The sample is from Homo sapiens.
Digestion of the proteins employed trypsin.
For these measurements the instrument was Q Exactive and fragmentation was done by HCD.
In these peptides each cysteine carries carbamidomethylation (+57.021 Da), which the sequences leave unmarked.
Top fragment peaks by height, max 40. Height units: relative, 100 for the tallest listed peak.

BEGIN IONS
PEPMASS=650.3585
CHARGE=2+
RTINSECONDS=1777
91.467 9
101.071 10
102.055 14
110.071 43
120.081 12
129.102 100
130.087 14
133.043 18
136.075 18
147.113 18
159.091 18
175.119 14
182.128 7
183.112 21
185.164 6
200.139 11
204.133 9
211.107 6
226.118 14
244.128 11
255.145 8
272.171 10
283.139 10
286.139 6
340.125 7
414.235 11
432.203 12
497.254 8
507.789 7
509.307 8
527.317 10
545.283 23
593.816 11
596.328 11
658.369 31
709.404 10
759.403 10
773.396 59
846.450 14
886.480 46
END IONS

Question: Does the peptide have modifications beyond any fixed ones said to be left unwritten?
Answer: No modification to report.

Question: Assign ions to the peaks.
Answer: y1 +R at 175.119, y2 +P at 272.171, y3 +C at 432.203, y4 +I at 545.283, y5 +I at 658.369, y6 +D at 773.396, y7 +L at 886.480, y8^2+ +K at 507.789, y10^2+ +GD at 593.816, b3 +IGD at 286.139, b4 +K at 414.235, b5 +L at 527.317, y2-NH3 at 255.145, b5-H2O at 509.307, imm. C(cam) at 133.043

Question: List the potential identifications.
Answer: IGDKLDIICPR (99%)

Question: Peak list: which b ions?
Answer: b3, b4 and b5.